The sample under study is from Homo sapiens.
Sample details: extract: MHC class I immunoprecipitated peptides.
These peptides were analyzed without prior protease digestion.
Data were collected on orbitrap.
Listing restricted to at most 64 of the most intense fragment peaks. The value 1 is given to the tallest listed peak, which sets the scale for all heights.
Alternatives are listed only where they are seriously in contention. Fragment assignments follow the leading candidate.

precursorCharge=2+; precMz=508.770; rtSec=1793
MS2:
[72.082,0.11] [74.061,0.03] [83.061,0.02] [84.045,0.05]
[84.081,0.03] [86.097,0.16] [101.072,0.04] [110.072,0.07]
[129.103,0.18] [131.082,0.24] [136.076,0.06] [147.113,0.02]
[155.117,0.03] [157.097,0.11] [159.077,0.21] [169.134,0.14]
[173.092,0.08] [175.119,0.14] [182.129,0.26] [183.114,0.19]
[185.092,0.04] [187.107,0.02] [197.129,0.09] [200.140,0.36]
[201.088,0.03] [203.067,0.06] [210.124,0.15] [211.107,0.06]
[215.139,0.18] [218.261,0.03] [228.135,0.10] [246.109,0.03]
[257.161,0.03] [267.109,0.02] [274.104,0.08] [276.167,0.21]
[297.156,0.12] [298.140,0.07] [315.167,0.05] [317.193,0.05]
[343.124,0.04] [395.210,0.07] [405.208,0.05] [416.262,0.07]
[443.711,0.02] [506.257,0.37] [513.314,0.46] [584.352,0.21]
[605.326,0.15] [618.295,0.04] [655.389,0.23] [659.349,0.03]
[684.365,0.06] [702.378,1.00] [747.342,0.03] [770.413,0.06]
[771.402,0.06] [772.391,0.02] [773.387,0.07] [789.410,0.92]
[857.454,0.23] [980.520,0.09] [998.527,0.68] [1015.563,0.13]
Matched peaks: 175.119 [y1 +R] | 276.167 [y2 +T] | 405.208 [y3 +E] | 506.257 [y4 +T] | 605.326 [y5 +V] | 702.378 [y6 +P] | 789.410 [y7 +S] | 395.210 [y7²⁺] | 228.135 [b2 +QV] | 315.167 [b3 +S] | 684.365 [y6-H2O] | 771.402 [y7-H2O] | 772.391 [y7-NH3] | 210.124 [b2-H2O] | 211.107 [b2-NH3] | 297.156 [b3-H2O] | 298.140 [b3-NH3] | 101.072 [a1] | 200.140 [a2] | 157.097 [SP-CO internal] | 169.134 [PV-CO internal] | 185.092 [SP internal] | 187.107 [VS internal] | 197.129 [PV internal] | 72.082 [imm V] | 74.061 [imm T] | 84.045 [imm E-H2O]
Top hit: QVSPVTETR (90%)
Molecular formula: C42H73N13O16
Matched intensity: 51%
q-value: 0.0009
From protein: Protein associated with UVRAG as autophagy enhancer (RUBCNL, Q9H714)
Protein positions: 281-289
Order taken from the database: Q1-V2